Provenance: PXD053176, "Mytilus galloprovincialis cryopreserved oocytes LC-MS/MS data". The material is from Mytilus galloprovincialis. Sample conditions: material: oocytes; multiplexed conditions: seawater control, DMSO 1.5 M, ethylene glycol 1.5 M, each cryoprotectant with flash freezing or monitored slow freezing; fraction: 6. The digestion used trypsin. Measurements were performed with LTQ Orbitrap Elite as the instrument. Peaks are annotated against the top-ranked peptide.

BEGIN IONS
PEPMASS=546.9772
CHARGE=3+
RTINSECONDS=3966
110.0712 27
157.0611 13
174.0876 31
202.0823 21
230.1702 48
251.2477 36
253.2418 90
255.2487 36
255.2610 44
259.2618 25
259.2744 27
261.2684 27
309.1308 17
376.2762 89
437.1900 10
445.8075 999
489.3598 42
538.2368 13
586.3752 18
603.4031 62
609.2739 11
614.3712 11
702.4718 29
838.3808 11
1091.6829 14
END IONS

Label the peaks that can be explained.
immonium H = 110.07, a2 = 174.09, b2 = 202.08, intact tag = 230.17, y1 = 376.28, y2 = 489.36, y3-NH3 = 586.38, y3 = 603.40, b6 = 609.27, y4 = 702.47, b8 = 838.38

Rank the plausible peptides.
NSVGNHQTVVNLK[+229.1629] (prob. 99%)

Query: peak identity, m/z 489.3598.
Ion: y2. m/z: 489.3598. Corresponds to the last 2 residues (LK), charge 1+.

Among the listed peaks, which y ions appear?
y1, y2, y3 and y4.